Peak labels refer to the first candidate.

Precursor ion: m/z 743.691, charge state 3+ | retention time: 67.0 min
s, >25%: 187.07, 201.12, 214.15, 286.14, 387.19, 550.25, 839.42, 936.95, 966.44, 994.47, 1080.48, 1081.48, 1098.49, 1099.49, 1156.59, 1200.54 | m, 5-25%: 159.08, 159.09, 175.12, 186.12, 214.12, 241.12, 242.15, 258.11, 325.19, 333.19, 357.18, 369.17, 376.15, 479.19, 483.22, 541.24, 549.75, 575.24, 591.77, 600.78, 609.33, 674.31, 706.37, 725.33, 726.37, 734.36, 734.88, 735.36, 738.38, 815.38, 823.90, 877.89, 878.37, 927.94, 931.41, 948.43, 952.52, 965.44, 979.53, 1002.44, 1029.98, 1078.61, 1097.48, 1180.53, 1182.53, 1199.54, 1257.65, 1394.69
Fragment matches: y1 175.12; a2 214.15; b2 242.15; b3 357.18; int. DPEH 479.19; y5 609.33; y6 738.38; y14-NH3++ 815.38; y14++ 823.90; y7 839.42; y16-H2O++ 927.94; y16++ 936.95; y8 952.52; y17++ 994.47; y18++ 1029.98; y10 1156.59; y11 1257.65; y12 1394.69
Possible peptides:
- (cam)-IADPEHDHTGFLTEYVATR: 80%
Neutral mass: 2228.051 Da

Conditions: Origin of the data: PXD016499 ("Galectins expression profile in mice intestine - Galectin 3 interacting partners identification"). Organism: Mus musculus. Experimental condition: strain: C57BL/6; material: jejunum enterocytes. Proteolysis was carried out with trypsin. Fragmentation was done with HCD.